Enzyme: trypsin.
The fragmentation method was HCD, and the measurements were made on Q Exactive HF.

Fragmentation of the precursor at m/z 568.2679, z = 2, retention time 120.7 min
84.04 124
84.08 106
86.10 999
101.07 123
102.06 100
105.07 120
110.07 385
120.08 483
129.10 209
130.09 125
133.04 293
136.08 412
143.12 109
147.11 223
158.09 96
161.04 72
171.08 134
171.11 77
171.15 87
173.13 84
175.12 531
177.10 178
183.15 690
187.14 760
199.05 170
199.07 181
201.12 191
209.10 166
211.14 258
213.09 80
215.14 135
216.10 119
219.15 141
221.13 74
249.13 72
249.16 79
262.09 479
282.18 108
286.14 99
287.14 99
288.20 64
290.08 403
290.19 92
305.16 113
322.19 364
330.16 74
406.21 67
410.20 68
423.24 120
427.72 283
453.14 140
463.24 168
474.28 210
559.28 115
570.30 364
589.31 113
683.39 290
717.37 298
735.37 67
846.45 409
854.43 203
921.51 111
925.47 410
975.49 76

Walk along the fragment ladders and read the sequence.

The precursor, m/z 568.2679 with charge state 2+, has neutral mass 1134.521 Da.

The y-ion series, read from the C-terminus, with a start of 19.018 (water plus a proton):
y1 175.12: +156.10 = R
y2 322.19: +147.07 = F
y3 423.24: +101.05 = T
y4 570.30: +147.06 = F
y5 683.39: +113.09 = L/I
y6 846.45: +163.06 = Y
y7 975.49: +129.04 = E
Delta (MH+ - last y): 160.04 = C(+57.02)

The b series is read from the N-terminus and starts from a proton (1.007):
b2 290.08: +289.07 = a gap that could be C(+57.02) + E
b3 453.14: +163.06 = Y

Matched to C(+57.02)EYLFTFR, 1134.517 Da calc. Note that the steps do not separate L from I.

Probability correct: 99%
Explained peaks:
Imm-E-H2O 84.04
Imm-L/I 86.10
Imm-E 102.06
Imm-F 120.08
a1 133.04
Imm-Y 136.08
y1-NH3 158.09
y1 175.12
a2 262.09
b2 290.08
y2-NH3 305.16
y2 322.19
y3-NH3 406.21
y3 423.24
b3 453.14
y4 570.30
y5 683.39
y6 846.45
y7 975.49